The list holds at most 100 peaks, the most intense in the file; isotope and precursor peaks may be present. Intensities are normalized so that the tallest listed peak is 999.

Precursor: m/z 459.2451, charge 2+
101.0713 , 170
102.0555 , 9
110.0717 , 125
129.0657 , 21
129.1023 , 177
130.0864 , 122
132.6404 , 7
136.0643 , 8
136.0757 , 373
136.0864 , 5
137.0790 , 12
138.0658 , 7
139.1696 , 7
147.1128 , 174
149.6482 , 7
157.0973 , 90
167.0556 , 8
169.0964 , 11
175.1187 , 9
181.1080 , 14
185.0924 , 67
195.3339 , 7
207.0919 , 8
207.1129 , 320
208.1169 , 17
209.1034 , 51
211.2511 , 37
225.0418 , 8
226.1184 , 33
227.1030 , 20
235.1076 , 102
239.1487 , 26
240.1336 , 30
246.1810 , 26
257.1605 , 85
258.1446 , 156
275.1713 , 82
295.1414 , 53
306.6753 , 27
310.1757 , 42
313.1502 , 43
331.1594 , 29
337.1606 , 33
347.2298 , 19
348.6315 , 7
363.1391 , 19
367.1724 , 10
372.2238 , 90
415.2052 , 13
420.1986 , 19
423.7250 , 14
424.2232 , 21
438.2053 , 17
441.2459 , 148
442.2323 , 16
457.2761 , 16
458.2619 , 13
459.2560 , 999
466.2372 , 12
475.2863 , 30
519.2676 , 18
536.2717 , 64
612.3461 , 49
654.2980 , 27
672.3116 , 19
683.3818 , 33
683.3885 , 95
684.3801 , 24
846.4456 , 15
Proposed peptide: AYAHQTVK
ID confidence: very high, 99%
Modified residues: none | Precursor mass error: -1.1 ppm | Intensity explained: 45% | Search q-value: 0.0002 | Protein: DNA topoisomerase 3 (topB, P96583) | Protein positions: 587-594 | Protein's organism: Bacillus subtilis
Peaks accounted for:
- y1, 147.11
- y2, 246.18
- y3, 347.23
- y4, 475.29
- y5, 612.35
- y5 2+, 306.68
- y6, 683.38
- y7, 846.45
- y7 2+, 423.73
- b2, 235.11
- b6, 672.31
- y1-H2O, 129.10
- y1-NH3, 130.09
- y4-H2O, 457.28
- b6-H2O, 654.30
- a2, 207.11
- int. AH-CO, 181.11
- int. AH, 209.10
- int. AHQ, 337.16
- int. HQT, 367.17
- int. HQTV, 466.24
- immonium Q, 101.07
- immonium H, 110.07
- immonium Y, 136.08
- immonium Y isotope, 137.08
- a2 isotope, 208.12
- y6 isotope, 684.38

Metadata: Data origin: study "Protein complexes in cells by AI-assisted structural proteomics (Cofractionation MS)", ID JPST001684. The sample comes from Bacillus subtilis subsp. subtilis str. 168. The sample: strain: 168. Protease used: trypsin. MS instrument: Q Exactive.